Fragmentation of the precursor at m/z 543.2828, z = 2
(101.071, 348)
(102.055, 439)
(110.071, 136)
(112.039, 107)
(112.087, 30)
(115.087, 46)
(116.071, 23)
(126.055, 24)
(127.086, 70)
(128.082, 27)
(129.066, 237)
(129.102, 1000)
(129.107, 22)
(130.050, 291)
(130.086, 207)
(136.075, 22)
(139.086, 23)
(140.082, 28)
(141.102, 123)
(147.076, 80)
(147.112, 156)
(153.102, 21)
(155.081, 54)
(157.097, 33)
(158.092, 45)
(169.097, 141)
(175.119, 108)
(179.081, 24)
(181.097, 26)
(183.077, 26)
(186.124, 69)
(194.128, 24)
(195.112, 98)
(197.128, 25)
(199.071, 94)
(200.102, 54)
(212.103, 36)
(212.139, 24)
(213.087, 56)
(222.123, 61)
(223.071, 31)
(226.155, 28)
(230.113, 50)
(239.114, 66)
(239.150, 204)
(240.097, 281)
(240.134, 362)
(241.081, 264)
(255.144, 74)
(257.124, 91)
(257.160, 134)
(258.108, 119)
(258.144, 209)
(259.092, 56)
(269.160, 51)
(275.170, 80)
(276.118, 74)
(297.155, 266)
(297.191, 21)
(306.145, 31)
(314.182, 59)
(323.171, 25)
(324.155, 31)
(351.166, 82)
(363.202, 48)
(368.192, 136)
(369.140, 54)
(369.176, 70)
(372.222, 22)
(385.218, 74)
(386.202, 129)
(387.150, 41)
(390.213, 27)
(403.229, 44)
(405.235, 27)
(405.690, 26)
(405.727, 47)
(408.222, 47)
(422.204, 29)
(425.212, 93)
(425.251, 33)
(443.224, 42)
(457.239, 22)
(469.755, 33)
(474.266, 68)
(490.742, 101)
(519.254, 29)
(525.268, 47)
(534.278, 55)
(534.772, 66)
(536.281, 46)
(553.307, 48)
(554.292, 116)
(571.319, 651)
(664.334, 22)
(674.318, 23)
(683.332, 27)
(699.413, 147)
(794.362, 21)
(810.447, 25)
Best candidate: [Acetyl]-SEQKPAQQK
Match confidence: 99%
Error: -0.2 ppm; Cleavages seen: 8 of 8; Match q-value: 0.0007; Observed mass: 1084.551 Da; Residues whose order the peaks leave open: none
Peak identities:
- imm. Q, 101.071
- a1, 102.055
- y1-H2O, 129.102
- b1, 130.050
- y1-NH3, 130.086
- y1, 147.112
- b2-H2O, 241.081
- y2-H2O, 257.160
- y2-NH3, 258.144
- b2, 259.092
- y2, 275.170
- int. PAQ, 297.155
- int. KPA, 297.191
- b3-H2O, 369.140
- y3-H2O, 385.218
- y3-NH3, 386.202
- b3, 387.150
- y3, 403.229
- y7-NH3²⁺, 405.727
- int. PAQQ, 425.212
- int. QKPA, 425.251
- y4-NH3, 457.239
- y8-H2O²⁺, 469.755
- y4, 474.266
- parent-H2O²⁺, 534.278
- parent-NH3²⁺, 534.772
- y5-NH3, 554.292
- y5, 571.319
- b6, 683.332
- y6, 699.413
- b7-NH3, 794.362
- y7-NH3, 810.447

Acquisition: The specimen is from Brugia malayi. Conditions of this sample: material: microfilariae; time: microfilariae; treatment: PNGase F deglycosylation in 18O water; extract: total tryptic peptides (no enrichment). The proteins underwent trypsin digestion. Peptides were fragmented with HCD and the spectra were recorded on Q Exactive.